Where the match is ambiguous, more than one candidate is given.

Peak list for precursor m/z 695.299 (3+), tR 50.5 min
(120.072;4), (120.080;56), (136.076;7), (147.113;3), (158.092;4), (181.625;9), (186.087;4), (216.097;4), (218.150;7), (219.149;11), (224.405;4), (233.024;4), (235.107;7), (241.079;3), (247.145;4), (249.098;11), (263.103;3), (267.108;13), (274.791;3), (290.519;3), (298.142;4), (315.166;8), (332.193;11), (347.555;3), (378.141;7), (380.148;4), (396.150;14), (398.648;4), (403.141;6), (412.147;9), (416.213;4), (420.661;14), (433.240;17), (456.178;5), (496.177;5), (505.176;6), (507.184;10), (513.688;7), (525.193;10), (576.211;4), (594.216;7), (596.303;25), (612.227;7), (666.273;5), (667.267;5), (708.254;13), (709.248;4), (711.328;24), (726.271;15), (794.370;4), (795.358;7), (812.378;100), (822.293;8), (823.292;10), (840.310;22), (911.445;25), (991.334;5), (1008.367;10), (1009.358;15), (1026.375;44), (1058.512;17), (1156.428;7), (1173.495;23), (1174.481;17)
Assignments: {"147.113": "y1+ +K", "218.150": "y2+ +A", "332.193": "y3+ +N", "433.240": "y4+ +T", "596.303": "y5+ +Y", "711.328": "y6+ +D", "812.378": "y7+ +T", "911.445": "y8+ +V", "1058.512": "y9+ +F", "267.108": "b2+ +EH", "396.150": "b3+ +E", "525.193": "b4+ +E", "263.103": "b4++", "612.227": "b5+ +S", "726.271": "b6+ +N", "840.310": "b7+ +N", "420.661": "b7++", "456.178": "b8++ +A", "1026.375": "b9+ +D", "513.688": "b9++", "315.166": "y3-NH3+", "416.213": "y4-NH3+", "794.370": "y7-H2O+", "795.358": "y7-NH3+", "249.098": "b2-H2O+", "378.141": "b3-H2O+", "507.184": "b4-H2O+", "594.216": "b5-H2O+", "708.254": "b6-H2O+", "709.248": "b6-NH3+", "822.293": "b7-H2O+", "823.292": "b7-NH3+", "412.147": "b7-NH3++", "1008.367": "b9-H2O+", "1009.358": "b9-NH3+", "505.176": "b9-NH3++", "158.092": "NA-CO internal", "186.087": "NA internal", "216.097": "TN internal", "219.149": "FV-CO internal", "247.145": "FV internal", "120.080": "Imm-F", "136.076": "Imm-Y"}
Possible peptides:
* EHEESNNADFVTDYTNAK, probability 0.99
Mods: none
Formula: C87H126N24O36
Calculated mass: 2082.8767 Da
Matched intensity: 82%
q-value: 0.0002
Neutral mass: 2082.875 Da
Order not fixed by the main ion series: E1-H2

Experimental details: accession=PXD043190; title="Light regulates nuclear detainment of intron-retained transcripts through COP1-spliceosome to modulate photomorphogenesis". The sample under study is from Arabidopsis thaliana. Conditions of this sample: genotype: DCS3 overexpression (HA tag); treatment: immunoprecipitation bait DCS3 (HA tag). The sample was digested using trypsin. Fragmentation: HCD; instrument: Orbitrap Fusion.